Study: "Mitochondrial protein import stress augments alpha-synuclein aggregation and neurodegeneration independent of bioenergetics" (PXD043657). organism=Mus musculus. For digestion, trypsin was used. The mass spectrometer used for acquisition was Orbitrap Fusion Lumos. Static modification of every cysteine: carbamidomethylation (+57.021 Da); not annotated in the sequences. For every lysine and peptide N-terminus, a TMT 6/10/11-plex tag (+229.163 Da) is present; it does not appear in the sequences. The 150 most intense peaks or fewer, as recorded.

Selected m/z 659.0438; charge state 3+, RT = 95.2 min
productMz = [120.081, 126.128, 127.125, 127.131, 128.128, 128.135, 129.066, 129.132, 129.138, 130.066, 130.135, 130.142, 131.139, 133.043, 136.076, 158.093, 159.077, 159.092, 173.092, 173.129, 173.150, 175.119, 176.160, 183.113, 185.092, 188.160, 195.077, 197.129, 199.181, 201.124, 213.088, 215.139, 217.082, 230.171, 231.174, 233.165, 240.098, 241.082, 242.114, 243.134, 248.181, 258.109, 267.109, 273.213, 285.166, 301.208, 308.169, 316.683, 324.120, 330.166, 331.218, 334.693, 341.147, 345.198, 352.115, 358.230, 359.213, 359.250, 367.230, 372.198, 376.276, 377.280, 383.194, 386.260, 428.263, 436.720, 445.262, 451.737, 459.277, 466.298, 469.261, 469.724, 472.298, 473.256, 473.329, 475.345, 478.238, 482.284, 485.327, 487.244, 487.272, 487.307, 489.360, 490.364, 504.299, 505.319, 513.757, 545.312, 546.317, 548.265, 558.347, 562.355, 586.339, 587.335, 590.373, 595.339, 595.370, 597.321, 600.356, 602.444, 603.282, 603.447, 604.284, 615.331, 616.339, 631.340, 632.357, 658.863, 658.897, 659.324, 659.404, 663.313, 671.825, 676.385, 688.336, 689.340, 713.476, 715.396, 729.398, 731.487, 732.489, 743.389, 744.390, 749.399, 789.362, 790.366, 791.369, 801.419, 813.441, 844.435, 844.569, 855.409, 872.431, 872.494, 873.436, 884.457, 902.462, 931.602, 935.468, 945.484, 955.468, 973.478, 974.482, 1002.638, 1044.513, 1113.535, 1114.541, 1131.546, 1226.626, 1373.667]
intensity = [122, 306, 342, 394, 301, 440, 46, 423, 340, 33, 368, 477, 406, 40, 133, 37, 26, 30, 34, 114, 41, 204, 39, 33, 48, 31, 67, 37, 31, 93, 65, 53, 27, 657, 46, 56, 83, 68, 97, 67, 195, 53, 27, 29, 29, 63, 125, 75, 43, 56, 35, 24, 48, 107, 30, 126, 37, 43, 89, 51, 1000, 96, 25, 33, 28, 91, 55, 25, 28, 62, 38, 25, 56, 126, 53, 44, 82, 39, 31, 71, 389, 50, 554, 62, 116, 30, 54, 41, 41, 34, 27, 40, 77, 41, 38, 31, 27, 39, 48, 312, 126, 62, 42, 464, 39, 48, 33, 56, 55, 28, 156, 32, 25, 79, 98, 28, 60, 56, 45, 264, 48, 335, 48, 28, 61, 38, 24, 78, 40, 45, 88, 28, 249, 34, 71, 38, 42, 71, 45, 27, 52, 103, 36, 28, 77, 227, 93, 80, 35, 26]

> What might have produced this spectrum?
AGEQQETASLELLK
Assignment confidence: 0.99

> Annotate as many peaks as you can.
y(1)+: 376.276
intact tag: 230.171
y(2)+: 489.360
reporter ion: 130.142
b(4)+: 615.331
reporter ion: 128.135
reporter ion: 129.132
reporter ion: 131.139
reporter ion: 127.131
b(3)+: 487.272
reporter ion: 130.135
reporter ion: 127.125
reporter ion: 129.138
b(5)+: 743.389
y(3)+: 602.444
reporter ion: 126.128
reporter ion: 128.128
y(4)+: 731.487
b(6)+: 872.431
b(9)-H2O+: 1113.535
b(2)+: 358.230
internal SL-CO: 173.129
b(7)+: 973.478
y(1)+ isotope: 377.280
internal SL: 201.124
b(9)-H2O+ isotope: 1114.541
y(5)+: 844.569
internal EQ-H2O: 240.098
b(9)+: 1131.546
b(8)+: 1044.513
b(6)+ isotope: 873.436
y(6)+: 931.602
internal LE: 243.134
b(1)+: 301.208
y(3)+ isotope: 603.447
y(2)+ isotope: 490.364
y(4)-H2O+: 713.476
internal SLE: 330.166
a(5)+: 715.396
internal LE-CO: 215.139
internal EQ: 258.109
b(7)-H2O+: 955.468
b(5)+ isotope: 744.390
y(4)+ isotope: 732.489
intact tag isotope: 231.174
a(6)+: 844.435
y(1)-NH3+: 359.250
a(4)+: 587.335
b(4)-H2O+: 597.321
b(4)+ isotope: 616.339
b(3)-H2O+: 469.261
b(7)+ isotope: 974.482
b(10)-H2O+: 1226.626
internal TA: 173.092
internal SL-H2O: 183.113
a(1)+: 273.213
a(3)+: 459.277
b(6)-NH3+: 855.409
y(7)+: 1002.638
a(7)+: 945.484
internal AS: 159.077
b(11)+: 1373.667

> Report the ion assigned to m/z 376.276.
Identity of m/z 376.276: y(1)+ - the last residue (K), charge 1+.

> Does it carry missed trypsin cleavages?
None.